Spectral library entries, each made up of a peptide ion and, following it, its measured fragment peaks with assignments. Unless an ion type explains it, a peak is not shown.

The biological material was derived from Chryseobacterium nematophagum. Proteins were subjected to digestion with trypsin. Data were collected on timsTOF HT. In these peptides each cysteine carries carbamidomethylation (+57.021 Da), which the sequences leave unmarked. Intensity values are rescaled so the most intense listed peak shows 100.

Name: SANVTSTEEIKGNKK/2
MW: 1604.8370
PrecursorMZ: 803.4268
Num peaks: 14
372.19 1 b4
446.27 2 y4
473.24 1 b5
574.37 1 y5
687.45 2 y6
794.41 3 precursor-H2O++
816.49 2 y7
945.53 1 y8
1046.58 3 y9
1115.60 1 y10-H2O
1133.62 5 y10
1234.66 11 y11
1447.77 4 y13
1605.85 100 precursor
Assignment confidence: 99%

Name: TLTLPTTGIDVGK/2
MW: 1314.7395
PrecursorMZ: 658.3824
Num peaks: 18
298.18 12 b3-H2O
316.19 8 b3
401.28 2 a4
411.26 6 b4-H2O
418.23 2 y4
429.27 1 b4
470.26 2 internal PTTGI
531.32 1 y5
585.29 8 internal PTTGID
588.34 4 y6
689.38 7 y7
790.43 6 y8
869.47 5 y9-H2O
870.46 1 y9-NH3
887.49 100 y9
1000.57 11 y10
1083.60 2 y11-H2O
1101.62 15 y11
Assignment confidence: 99%

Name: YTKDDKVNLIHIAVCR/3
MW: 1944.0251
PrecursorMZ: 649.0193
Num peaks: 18
505.26 14 y4
618.34 23 y5
719.41 4 y12++
755.40 36 y6
868.48 6 y7
1049.56 7 a9
1077.56 9 b9
1095.61 3 y9
1162.65 6 a10
1190.64 7 b10
1327.71 11 b11
1437.80 8 y12
1440.79 3 b12
1552.83 16 y13
1662.91 3 y14-H2O
1680.93 32 y14
1781.97 23 y15
1945.04 100 precursor
Assignment confidence: 99%

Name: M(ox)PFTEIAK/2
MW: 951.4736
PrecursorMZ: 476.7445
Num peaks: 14
331.23 14 y3
346.18 7 internal PFT
442.27 6 y4-H2O
460.28 15 y4
558.26 43 b5-CH4SO
561.33 51 y5
588.30 9 internal PFTEI
604.24 6 b5-H2O
622.25 13 b5
671.34 54 b6-CH4SO
708.39 57 y6
742.37 25 b7-CH4SO
805.45 100 y7
952.49 8 precursor
Assignment confidence: 99%

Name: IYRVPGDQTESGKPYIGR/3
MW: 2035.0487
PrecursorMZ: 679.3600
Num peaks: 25
433.26 1 b3
508.29 1 y4
532.32 3 b4
605.34 26 y5
609.32 1 y11-H2O++
733.44 2 y6
752.87 1 y14++
790.46 5 y7
801.43 8 b7
877.49 9 y8
929.49 6 b8
1006.54 5 y9
1012.52 2 b9-H2O
1030.53 4 b9
1107.58 2 y10
1159.57 4 b10
1218.62 2 y11-NH3
1235.64 2 y11
1246.61 3 b11
1303.62 2 b12
1431.72 1 b13
1504.74 2 y14
1759.91 1 y16
1922.99 1 y17
2036.06 100 precursor
Assignment confidence: 99%